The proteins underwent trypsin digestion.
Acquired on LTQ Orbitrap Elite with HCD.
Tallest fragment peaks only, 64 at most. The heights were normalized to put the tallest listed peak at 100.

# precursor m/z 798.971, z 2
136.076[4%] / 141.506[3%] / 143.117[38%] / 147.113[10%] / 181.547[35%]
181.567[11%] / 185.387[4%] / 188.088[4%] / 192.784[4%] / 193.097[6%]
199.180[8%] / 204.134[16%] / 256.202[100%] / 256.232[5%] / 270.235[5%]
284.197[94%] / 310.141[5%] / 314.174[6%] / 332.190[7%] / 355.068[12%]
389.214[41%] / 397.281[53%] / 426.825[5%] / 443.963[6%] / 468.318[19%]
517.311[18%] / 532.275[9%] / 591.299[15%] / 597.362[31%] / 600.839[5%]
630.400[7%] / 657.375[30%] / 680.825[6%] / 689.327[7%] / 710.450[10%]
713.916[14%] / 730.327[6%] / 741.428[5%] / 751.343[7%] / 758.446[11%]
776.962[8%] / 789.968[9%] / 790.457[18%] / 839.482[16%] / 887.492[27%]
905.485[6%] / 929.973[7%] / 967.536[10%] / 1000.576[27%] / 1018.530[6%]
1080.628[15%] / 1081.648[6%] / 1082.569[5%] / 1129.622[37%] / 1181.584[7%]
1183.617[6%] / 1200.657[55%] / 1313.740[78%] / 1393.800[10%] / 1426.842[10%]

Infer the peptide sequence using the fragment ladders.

The precursor sits at m/z 798.971 with charge 2+, so the neutral mass is 1595.927 Da.

y series, read from the C-terminus, beginning at water plus a proton (19.018):
y1 147.113: +128.095 = K
y2 204.134: +57.021 = G
y3 332.190: +128.056 = Q
y4 389.214: +57.024 = G
y5 517.311: +128.097 = K
y6 630.400: +113.089 = L/I
y7 758.446: +128.046 = Q
y8 887.492: +129.046 = E
y9 1000.576: +113.084 = L/I
y10 1129.622: +129.046 = E
y11 1200.657: +71.035 = A
y12 1313.740: +113.083 = L/I
y13 1426.842: +113.102 = L/I
Taking the last y ion from MH+ leaves 170.09 = L/I with the terminal +57.02

Starting from a proton (1.007), the b series reads from the N-terminus:
b ion 284.197: +283.190 = an unresolved gap
b ion 397.281: +113.084 = L/I
b ion 468.318: +71.037 = A
b ion 597.362: +129.044 = E
b ion 710.450: +113.088 = L/I
b ion 839.482: +129.032 = E
b ion 967.536: +128.054 = Q
b ion 1080.628: +113.092 = L/I
b ion 1393.800: +313.172 = an unresolved gap
Step from the final b ion to the whole peptide (MH+ - H2O): 185.12 = a mass that would fit G + K

So the match is [Carbamidomethyl]-ILLAELEQLKGQGK, and its mass works out to 1595.925 Da. The ladders do not distinguish L from I.

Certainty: very likely, 85%
Fragment matches:
a1 143.117
y1 147.113
y2 204.134
a2 256.202
b2 284.197
y3 332.190
y4 389.214
b3 397.281
b4 468.318
y5 517.311
b5 597.362
y11^2+ 600.839
y6 630.400
y12^2+ 657.375
b6 710.450
y13^2+ 713.916
y7-NH3 741.428
y7 758.446
p-H2O^2+ 789.968
p-NH3^2+ 790.457
b7 839.482
y8 887.492
b8 967.536
y9 1000.576
b9 1080.628
y10 1129.622
y11-NH3 1183.617
y11 1200.657
y12 1313.740
b12 1393.800
y13 1426.842